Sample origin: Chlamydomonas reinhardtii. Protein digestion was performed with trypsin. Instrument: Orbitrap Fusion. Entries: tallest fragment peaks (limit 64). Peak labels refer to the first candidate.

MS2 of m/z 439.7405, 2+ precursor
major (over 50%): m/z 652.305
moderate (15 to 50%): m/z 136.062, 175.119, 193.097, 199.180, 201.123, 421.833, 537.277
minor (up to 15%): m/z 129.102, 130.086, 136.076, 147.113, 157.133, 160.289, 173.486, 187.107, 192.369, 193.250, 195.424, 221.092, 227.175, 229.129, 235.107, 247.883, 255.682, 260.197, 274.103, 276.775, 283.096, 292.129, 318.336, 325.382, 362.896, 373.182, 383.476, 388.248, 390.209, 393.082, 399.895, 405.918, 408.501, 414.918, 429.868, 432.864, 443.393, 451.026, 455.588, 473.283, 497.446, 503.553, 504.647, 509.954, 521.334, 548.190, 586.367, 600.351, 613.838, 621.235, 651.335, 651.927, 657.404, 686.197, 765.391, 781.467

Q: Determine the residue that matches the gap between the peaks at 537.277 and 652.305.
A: The spacing comes out at 115.028. That corresponds to aspartate (D), residue mass 115.027.

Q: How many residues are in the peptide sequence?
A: 8 amino acid residues.

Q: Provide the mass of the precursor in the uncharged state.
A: Evaluating 2 × (m/z − 1.00728) gives 877.466 Da.

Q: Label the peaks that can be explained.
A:
652.305	y6
199.180	a2
537.277	y5
175.119	y1
390.209	y4
765.391	y7
292.129	FGS internal
227.175	b2
373.182	y4-NH3
229.129	y2-NH3

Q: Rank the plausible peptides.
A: LIDFGSAR
Confidence: 99%
Could also be: none

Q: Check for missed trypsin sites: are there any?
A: No missed sites.

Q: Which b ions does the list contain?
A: b2.

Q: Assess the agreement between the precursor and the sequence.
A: The expected m/z is 439.7402, making the error +0.8 ppm.

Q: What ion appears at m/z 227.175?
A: The peak at m/z 227.175 is b2: the first 2 residues (LI), charge 1+.